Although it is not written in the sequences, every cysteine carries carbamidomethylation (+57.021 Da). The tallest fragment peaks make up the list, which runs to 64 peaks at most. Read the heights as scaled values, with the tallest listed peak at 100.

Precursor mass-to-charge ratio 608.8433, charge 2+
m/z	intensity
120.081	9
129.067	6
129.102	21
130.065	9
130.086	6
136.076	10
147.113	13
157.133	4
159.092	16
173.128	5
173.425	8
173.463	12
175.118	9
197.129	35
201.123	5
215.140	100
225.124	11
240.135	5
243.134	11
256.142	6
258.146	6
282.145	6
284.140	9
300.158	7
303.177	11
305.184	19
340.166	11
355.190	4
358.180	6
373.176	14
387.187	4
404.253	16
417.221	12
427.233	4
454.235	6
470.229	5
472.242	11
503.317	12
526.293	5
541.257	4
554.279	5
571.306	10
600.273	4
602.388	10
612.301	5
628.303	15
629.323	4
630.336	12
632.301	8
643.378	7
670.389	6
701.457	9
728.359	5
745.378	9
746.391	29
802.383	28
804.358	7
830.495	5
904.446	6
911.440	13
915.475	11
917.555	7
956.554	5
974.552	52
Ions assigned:
147.113 → y1 +K
305.184 → y3 +SA
404.253 → y4 +V
503.317 → y5 +V
602.388 → y6 +V
701.457 → y7 +V
830.495 → y8 +E
974.552 → y10 +GS
243.134 → b2 +(+42.01)-SI
300.158 → b3 +G
387.187 → b4 +S
129.102 → y1-H2O
130.086 → y1-NH3
201.123 → y2-NH3
956.554 → y10-H2O
225.124 → b2-H2O
282.145 → b3-H2O
215.140 → a2
240.135 → IGS-H2O internal
258.146 → IGS internal
Potential peptides:
1. (+42.01)-SIGSEVVVVSAK	more likely than not, 70%
2. another sequence or form	less likely, 30%

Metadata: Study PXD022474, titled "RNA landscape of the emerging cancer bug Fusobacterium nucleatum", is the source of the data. Taxonomy: Fusobacterium nucleatum subsp. nucleatum ATCC 23726. Conditions of this sample: strain: ATCC 23726. The proteins were cleaved with trypsin. Note that the data were acquired on Orbitrap Fusion with HCD fragmentation.